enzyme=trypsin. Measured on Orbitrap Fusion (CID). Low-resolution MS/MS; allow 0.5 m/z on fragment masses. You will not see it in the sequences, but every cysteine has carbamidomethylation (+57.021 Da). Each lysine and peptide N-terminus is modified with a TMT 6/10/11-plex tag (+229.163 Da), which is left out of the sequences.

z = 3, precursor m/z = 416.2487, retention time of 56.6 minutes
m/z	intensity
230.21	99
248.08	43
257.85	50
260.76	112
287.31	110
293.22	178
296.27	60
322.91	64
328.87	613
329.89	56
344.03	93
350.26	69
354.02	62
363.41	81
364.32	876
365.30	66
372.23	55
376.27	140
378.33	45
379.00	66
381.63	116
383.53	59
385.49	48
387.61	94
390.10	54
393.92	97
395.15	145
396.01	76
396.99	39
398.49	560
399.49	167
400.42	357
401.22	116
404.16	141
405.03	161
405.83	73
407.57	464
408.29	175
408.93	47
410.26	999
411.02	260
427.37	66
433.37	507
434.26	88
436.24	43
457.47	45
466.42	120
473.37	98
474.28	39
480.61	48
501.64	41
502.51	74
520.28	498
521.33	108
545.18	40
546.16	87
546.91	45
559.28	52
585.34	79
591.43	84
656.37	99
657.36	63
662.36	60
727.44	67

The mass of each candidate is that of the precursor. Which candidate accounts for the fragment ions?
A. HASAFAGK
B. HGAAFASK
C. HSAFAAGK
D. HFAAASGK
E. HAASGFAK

D, HFAAASGK. Matched b and y ions: 6 for A, 3 for B, 6 for C, 16 for D and 4 for E.

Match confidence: firm
Peak annotations: 260.76 is y(3)^2, 293.22 is b(3)^2, 296.27 is y(4)^2, 328.87 is b(4)^2, 364.32 is b(5)^2, 376.27 is y(1), 407.57 is b(6)^2, 410.26 is prec-H2O^3, 433.37 is y(2), 434.26 is y(2) 13C, 436.24 is b(7)^2, 520.28 is y(3), 521.33 is y(3) 13C, 585.34 is b(3), 591.43 is y(4), 656.37 is b(4), 662.36 is y(5), 727.44 is b(5)